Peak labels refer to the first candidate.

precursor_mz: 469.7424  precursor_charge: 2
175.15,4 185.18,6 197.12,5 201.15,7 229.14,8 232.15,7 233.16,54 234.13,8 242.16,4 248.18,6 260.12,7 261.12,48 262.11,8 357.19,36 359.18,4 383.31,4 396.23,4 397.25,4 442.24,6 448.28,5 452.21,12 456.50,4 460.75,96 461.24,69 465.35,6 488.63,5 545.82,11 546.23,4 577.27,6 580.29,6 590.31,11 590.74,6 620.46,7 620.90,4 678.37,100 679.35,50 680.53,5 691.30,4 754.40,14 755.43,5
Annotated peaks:
* 248.18 = y2
* 448.28 = y4
* 577.27 = y5
* 678.37 = y6
* 396.23 = y7++
* 261.12 = b2
* 691.30 = b6
* 359.18 = y3-H2O
* 233.16 = a2
* 460.75 = parent-H2O++
* 679.35 = y6 isotope
Call: FLTEAETK 0.99
Modified residues: none
Chemical formula: C42H67N9O15
Calculated monoisotopic mass: 937.4757 Da
Mass error: -5.8 ppm
Intensity explained: 57%
Backbone bonds with an ion: 5 of 7
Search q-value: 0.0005
Source protein: G domain-containing protein (AB1Y20_004717, A0AB34IX16)
Protein's organism: Prymnesium parvum

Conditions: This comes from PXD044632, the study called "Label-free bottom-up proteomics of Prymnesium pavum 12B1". The sample under study is from Prymnesium parvum. For digestion, trypsin was used. Instrument: Orbitrap Fusion (fragmentation by CID). MS2 resolution: low (0.5 m/z tolerance).